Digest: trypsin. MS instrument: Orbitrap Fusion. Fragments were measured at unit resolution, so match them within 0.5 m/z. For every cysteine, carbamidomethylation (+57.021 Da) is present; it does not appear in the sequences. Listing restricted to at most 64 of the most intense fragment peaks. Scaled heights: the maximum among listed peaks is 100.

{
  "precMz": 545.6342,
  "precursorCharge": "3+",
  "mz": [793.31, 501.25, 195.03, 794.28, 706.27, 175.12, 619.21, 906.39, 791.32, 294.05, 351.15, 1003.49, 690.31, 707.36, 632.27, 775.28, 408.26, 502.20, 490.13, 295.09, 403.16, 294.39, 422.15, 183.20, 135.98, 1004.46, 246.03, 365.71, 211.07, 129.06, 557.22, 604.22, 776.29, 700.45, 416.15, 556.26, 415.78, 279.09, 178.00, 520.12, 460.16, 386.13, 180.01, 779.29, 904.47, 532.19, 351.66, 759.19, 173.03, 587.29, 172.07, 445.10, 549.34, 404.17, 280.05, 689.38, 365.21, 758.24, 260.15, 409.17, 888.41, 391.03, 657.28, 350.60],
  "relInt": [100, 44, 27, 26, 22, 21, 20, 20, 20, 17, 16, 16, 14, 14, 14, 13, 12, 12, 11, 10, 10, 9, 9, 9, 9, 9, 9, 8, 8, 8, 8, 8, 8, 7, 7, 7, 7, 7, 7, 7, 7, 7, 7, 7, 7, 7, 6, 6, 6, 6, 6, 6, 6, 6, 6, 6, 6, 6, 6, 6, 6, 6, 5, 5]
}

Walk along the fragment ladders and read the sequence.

Given a precursor m/z of 545.6342 and a charge of 3+, the neutral mass equals 1633.881 Da.

Take water plus a proton (19.018) as the start and read the y series from the C-terminus:
y1 175.12: +156.10 = R
y3 403.16: +228.04 = a gap that could be D + L/I, or E + V, or M + P, or N + N
y4 532.19: +129.03 = E
y5 619.21: +87.02 = S
y6 706.27: +87.06 = S
y7 793.31: +87.04 = S
y8 906.39: +113.08 = L/I
y9 1003.49: +97.10 = P
MH+ - last y ion: 631.40 = residues not identified by this step

Reading from the N-terminal end, the b series starts at a proton (1.007):
b2 195.03: +194.02 = a gap that could be G + H, or P + P
b3 294.05: +99.02 = V
b4 422.15: +128.10 = K/Q
b6 632.27: +210.12 = a gap that could be L/I + P

That gives [194.02]V(K/Q)[210.12]PLSSSE[228.04]R; these steps do not settle the rest. Any L could be I.

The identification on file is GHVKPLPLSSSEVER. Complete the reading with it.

- GH: calculated 194.080, observed 194.02
- PL: calculated 210.137, observed 210.12
- VE: calculated 228.111, observed 228.04
Peptide mass: 1633.879 Da (calculated).

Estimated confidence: high
Ion assignments:
175.12	y1
195.03	b2
260.15	b5++
294.05	b3
365.71	b7++
386.13	y3-NH3
403.16	y3
422.15	b4
501.25	b5-H2O
532.19	y4
619.21	y5
632.27	b6
657.28	b13-H2O++
706.27	y6
775.28	y7-H2O
793.31	y7
794.28	y7 iso1
888.41	y8-H2O
906.39	y8
1003.49	y9
1004.46	y9 iso1